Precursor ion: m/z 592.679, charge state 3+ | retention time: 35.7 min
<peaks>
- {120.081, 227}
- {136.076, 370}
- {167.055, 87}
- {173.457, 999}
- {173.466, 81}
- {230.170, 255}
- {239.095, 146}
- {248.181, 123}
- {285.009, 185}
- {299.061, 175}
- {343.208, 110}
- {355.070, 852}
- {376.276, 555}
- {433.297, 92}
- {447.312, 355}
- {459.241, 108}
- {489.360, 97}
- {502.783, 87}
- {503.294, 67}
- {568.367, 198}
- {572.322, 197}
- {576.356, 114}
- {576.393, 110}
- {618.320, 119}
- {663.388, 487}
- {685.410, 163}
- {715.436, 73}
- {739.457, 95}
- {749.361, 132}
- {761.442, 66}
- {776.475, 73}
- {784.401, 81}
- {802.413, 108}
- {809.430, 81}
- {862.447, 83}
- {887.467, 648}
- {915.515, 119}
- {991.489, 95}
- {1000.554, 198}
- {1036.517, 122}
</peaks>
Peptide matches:
  (+229.16)-NDLISDLLSEAK(+229.16)	almost certain, 99%
PTMs: a TMT 6/10/11-plex tag on the N-terminus and a TMT 6/10/11-plex tag on K12
Elemental formula: C72[13C]8H136N16[15N]2O26
Calculated monoisotopic mass: 1775.0082 Da
Explained intensity: 38%
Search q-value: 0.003
From protein: V-type proton ATPase subunit E 2 (ATP6V1E2, Q96A05)
Residues: 88-99
Order not fixed by the main ion series: N1-D2, S5-D6
Marked peaks: 230.170 (whole tag); 376.276 (y1+); 447.312 (y2+); 459.241 (b2+); 572.322 (b3+); 576.356 (y3+); 663.388 (y4+); 685.410 (b4+); 776.475 (y5+); 887.467 (b6+); 1000.554 (b7+)

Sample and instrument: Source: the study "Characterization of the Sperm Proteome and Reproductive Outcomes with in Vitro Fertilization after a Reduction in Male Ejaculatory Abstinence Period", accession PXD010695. Derived from Homo sapiens. Sample conditions: material: sperm from semen; clinical group: normal. Protease used: trypsin. Recorded with HCD fragmentation (instrument: Orbitrap Fusion).